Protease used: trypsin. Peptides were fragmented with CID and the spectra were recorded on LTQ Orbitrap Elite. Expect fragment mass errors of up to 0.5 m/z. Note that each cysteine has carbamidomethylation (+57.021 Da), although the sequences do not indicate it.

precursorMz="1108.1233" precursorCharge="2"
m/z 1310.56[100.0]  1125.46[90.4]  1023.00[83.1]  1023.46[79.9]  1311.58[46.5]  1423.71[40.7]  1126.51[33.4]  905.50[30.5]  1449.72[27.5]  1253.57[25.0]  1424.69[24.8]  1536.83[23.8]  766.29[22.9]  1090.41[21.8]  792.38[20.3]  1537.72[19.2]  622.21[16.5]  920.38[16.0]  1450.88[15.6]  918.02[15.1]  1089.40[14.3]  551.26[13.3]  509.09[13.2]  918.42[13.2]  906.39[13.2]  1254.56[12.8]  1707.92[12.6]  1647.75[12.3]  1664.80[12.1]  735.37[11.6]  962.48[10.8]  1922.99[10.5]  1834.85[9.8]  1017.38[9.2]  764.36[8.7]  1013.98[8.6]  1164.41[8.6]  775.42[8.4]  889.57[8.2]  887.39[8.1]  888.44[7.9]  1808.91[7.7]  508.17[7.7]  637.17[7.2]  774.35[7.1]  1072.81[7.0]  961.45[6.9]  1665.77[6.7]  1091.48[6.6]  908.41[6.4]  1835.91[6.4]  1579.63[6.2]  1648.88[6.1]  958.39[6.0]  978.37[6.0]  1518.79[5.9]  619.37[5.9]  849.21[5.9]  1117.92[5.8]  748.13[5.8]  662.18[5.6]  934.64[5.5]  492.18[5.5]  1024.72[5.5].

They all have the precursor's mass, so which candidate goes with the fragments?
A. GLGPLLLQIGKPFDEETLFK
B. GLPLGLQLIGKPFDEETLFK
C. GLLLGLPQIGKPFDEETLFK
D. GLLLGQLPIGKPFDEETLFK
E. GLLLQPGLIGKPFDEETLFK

B: GLPLGLQLIGKPFDEETLFK. Matched b and y ions per candidate: 19 for A, 22 for B, 17 for C, 16 for D and 18 for E.

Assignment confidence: near certain
Fragment ions: 508.17 (y4+) | 637.17 (y5+) | 766.29 (y6+) | 1125.46 (y9+) | 1253.57 (y10+) | 1310.56 (y11+) | 1423.71 (y12+) | 1536.83 (y13+) | 1664.80 (y14+) | 889.57 (y15++) | 1834.85 (y16+) | 918.02 (y16++) | 1023.00 (y18++) | 551.26 (b6+) | 792.38 (b8+) | 905.50 (b9+) | 962.48 (b10+) | 1449.72 (b14+) | 1707.92 (b16+) | 1808.91 (b17+) | 961.45 (b18++) | 619.37 (y5-H2O+) | 1518.79 (y13-H2O+) | 1647.75 (y14-NH3+) | 1013.98 (y18-H2O++) | 662.18 (b7-NH3+) | 774.35 (b8-H2O+) | 775.42 (b8-NH3+) | 887.39 (b9-H2O+) | 764.36 (a8+) | 934.64 (a10+) | 906.39 (b9+ isotope) | 1126.51 (y9+ isotope) | 1254.56 (y10+ isotope) | 1311.58 (y11+ isotope) | 1424.69 (y12+ isotope) | 1450.88 (b14+ isotope) | 1537.72 (y13+ isotope) | 1648.88 (y14-NH3+ isotope) | 1665.77 (y14+ isotope) | 1835.91 (y16+ isotope)